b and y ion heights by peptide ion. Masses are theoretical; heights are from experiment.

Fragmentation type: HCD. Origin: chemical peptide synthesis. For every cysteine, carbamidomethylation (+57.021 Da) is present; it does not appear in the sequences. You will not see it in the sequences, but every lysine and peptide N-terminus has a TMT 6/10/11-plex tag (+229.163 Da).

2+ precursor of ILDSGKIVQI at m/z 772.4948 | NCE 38
593.384,100 [b7++] 571.365,98 [b3] 343.254,97 [b1] 642.918,95 [b8++] 536.842,76 [b6++] 706.948,61 [b9++]
973.624,33 [y7] 456.338,32 [b2] 1201.735,25 [y9] 1088.651,18 [y8] 658.397,10 [b4] 886.592,9 [y6]
260.160,6 [y2] 1072.677,6 [b6] 1185.761,4 [b7] 1284.829,3 [b8] 359.229,1 [y3]

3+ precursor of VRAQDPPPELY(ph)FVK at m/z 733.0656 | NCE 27
400.235,100 [b5++] 699.867,66 [y9++] 799.462,32 [b5] 1398.727,7 [y9] 610.335,6 [b9++] 651.341,6 [y8++]
376.276,4 [y1] 497.288,4 [b7++] 602.814,3 [y7++] 666.877,3 [b10++] 448.761,2 [b6++] 475.344,2 [y2]
622.413,2 [y3] 788.392,2 [b11++] 865.442,2 [y4] 978.526,2 [y5] 1204.622,2 [y7] 329.239,1 [b1]
342.721,1 [b4++] 489.767,1 [y5++] 861.926,1 [b12++]

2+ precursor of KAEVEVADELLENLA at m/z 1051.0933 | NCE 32
715.401,100 [b9++] 771.943,71 [b10++] 650.879,41 [b8++] 893.006,23 [b12++] 828.485,22 [b11++] 950.027,14 [b13++]
593.366,10 [b7++] 1006.569,5 [b14++] 1015.619,4 [b5] 1114.687,4 [b6] 1300.751,4 [b8] 1429.794,4 [b9]
587.428,3 [b1] 787.508,3 [b3] 1185.724,3 [b7] 886.576,2 [b4] 1542.878,2 [b10] 203.139,1 [y2]
317.182,1 [y3] 658.465,1 [b2]